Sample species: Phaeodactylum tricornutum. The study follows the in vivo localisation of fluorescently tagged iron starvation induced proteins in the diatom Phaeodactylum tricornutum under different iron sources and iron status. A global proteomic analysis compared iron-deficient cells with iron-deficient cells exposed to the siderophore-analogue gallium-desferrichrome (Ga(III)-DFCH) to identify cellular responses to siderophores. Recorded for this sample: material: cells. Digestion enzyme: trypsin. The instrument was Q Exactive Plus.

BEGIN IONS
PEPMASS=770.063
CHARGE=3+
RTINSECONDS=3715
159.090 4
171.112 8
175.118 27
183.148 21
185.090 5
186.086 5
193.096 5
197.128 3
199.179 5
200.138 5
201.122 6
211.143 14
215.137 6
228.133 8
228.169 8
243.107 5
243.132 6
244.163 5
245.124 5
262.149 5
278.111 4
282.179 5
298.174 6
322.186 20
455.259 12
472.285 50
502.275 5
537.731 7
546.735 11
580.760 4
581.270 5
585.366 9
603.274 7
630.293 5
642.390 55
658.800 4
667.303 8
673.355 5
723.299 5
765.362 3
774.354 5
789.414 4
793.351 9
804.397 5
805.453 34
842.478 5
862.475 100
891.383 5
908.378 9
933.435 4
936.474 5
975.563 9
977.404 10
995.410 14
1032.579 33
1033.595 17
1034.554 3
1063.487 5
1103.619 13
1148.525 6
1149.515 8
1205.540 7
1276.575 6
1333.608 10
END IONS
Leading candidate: GQGQDHGIDSPLAGLGYGLPISR
Reliability: near certain
PTMs: none | Chemical formula: C100H158N30O33 | Calculated monoisotopic mass: 2307.1608 Da | Source protein: Protein-serine/threonine kinase (PHATRDRAFT_50961, B7G0X2) | Location: 297-319 | Organism: Phaeodactylum tricornutum | Order not fixed by the main ion series: G1-Q2, Q4-I8, P20-I21
Peak identities: internal GI 171.112, y(1) 175.118, internal PL-CO 183.148, internal SP 185.090, b(2) 186.086, internal IS 201.122, internal PL 211.143, y(4)-NH3 2+ 228.133, b(3) 243.107, y(2)-NH3 245.124, y(2) 262.149, internal GYG 278.111, internal PLA 282.179, internal SPL 298.174, y(4)-NH3 455.259, y(4) 472.285, b(11)-H2O 2+ 537.731, b(11) 2+ 546.735, y(5) 585.366, b(12) 2+ 603.274, b(13)-NH3 2+ 630.293, y(6) 642.390, b(14)-NH3 2+ 658.800, b(14) 2+ 667.303, a(8) 765.362, b(8) 793.351, y(7) 805.453, y(8) 862.475, b(9) 908.378, y(9) 975.563, b(10)-H2O 977.404, b(10) 995.410, y(10) 1032.579, y(11) 1103.619, b(12) 1205.540, b(13) 1276.575, b(14) 1333.608